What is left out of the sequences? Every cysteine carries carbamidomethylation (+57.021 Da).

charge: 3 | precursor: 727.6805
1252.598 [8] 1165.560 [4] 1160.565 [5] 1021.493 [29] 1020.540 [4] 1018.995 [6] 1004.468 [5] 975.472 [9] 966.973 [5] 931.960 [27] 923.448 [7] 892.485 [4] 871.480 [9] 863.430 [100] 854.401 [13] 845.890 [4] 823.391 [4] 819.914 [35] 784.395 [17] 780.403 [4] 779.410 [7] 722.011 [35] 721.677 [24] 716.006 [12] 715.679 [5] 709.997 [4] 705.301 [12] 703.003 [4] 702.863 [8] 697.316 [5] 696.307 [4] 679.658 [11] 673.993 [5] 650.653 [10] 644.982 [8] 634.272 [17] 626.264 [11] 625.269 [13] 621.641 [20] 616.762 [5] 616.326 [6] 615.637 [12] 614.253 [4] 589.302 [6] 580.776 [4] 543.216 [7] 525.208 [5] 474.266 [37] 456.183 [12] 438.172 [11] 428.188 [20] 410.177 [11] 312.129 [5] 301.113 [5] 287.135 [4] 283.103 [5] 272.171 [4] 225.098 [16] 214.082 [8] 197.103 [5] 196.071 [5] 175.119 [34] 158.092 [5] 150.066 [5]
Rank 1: GSSSHSAYNLRPTFSDVAER
Estimated probability: 0.99
Intensity explained: 67%
Cleavages seen: 11 of 19
Source protein: Acetolactate synthase small subunit (ilvN, Q5LQB4)
Observed mass: 2180.020 Da
Marked peaks:
1252.598 [8][?] 1165.560 [4][?] 1160.565 [5][?] 1021.493 [29][y9] 1020.540 [4][?] 1018.995 [6][y18^2] 1004.468 [5][y9-NH3] 975.472 [9][y17^2] 966.973 [5][y17-NH3^2] 931.960 [27][y16^2] 923.448 [7][y16-NH3^2] 892.485 [4][?] 871.480 [9][?] 863.430 [100][y15^2] 854.401 [13][?] 845.890 [4][?] 823.391 [4][y7] 819.914 [35][y14^2] 784.395 [17][y13^2] 780.403 [4][?] 779.410 [7][?] 722.011 [35][precursor-NH3^3] 721.677 [24][precursor-H2O^3] 716.006 [12][?] 715.679 [5][?] 709.997 [4][?] 705.301 [12][?] 703.003 [4][?] 702.863 [8][y12^2] 697.316 [5][?] 696.307 [4][?] 679.658 [11][?] 673.993 [5][?] 650.653 [10][y17^3] 644.982 [8][?] 634.272 [17][?] 626.264 [11][?] 625.269 [13][?] 621.641 [20][?] 616.762 [5][?] 616.326 [6][?] 615.637 [12][?] 614.253 [4][b7] 589.302 [6][?] 580.776 [4][b11^2] 543.216 [7][b6] 525.208 [5][b6-H2O] 474.266 [37][y4] 456.183 [12][b5] 438.172 [11][b5-H2O] 428.188 [20][a5] 410.177 [11][?] 312.129 [5][internal-SSH] 301.113 [5][b4-H2O] 287.135 [4][y2-NH3] 283.103 [5][?] 272.171 [4][?] 225.098 [16][internal-SH] 214.082 [8][b3-H2O] 197.103 [5][internal-SH-CO] 196.071 [5][?] 175.119 [34][y1] 158.092 [5][y1-NH3] 150.066 [5][?]

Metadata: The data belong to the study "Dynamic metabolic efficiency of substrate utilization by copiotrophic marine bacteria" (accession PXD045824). The study covers Alteromonas macleodii and Ruegeria pomeroyi DSS-3. Experimental condition: strain: DSS-3; material: cells; medium: acetate. The proteins had been digested by trypsin. MS instrument: Orbitrap Fusion.